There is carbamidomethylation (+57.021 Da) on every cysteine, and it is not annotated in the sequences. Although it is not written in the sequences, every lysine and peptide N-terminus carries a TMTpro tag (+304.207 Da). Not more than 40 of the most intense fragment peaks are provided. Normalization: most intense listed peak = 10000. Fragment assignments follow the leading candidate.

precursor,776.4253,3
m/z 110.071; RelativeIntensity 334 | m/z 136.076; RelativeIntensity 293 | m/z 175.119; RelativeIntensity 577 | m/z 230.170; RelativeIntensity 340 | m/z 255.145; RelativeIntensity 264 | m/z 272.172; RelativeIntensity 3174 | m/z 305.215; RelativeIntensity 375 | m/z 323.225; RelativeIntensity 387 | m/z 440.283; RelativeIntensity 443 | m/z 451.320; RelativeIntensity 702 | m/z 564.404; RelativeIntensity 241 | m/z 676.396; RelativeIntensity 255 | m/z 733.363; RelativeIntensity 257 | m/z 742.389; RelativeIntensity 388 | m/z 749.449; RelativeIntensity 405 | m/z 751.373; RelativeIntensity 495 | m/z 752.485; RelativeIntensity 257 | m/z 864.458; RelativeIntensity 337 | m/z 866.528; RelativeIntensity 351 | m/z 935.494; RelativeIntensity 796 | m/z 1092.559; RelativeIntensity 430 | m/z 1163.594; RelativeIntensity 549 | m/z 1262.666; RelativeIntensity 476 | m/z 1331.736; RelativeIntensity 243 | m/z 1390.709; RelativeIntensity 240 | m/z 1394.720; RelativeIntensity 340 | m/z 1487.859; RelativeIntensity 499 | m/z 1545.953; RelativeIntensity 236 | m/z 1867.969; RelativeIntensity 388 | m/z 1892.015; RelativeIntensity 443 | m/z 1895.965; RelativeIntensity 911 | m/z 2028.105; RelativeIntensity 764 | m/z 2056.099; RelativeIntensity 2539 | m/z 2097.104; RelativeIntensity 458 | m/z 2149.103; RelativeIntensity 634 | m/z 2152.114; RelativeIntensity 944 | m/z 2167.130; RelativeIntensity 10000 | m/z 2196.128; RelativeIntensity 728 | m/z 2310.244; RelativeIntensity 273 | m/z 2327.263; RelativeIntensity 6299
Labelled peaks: y1 +R = 175.119 | y2 +P = 272.172 | y6 = 742.389 | y18 = 1892.015 | b4 = 751.373 | b5 +L = 864.458 | b6 +A = 935.494 | b17 = 2056.099 | y2-NH3 = 255.145 | y10-NH3 = 1092.559 | y11-NH3 = 1163.594 | y12-NH3 = 1262.666 | b4-H2O = 733.363 | a17 = 2028.105 | p = 2327.263 | whole tag = 305.215
Likeliest peptide: MNNSLAIVAGGPRPFPEPR, 0.90
Monoisotopic mass: 2326.2541 Da | Share of listed intensity explained: 48% | Bonds covered: 7 of 18 | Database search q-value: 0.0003 | Organism: Rattus norvegicus | Precursor neutral mass: 2326.254 Da | Order not shown by the fragments: N2-S4, I7-R13, P14-E17

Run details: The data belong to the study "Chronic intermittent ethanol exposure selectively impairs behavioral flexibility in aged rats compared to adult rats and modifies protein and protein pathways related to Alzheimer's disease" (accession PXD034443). Organism(s): Rattus norvegicus. Digestion was done with trypsin. The data come from Q Exactive HF.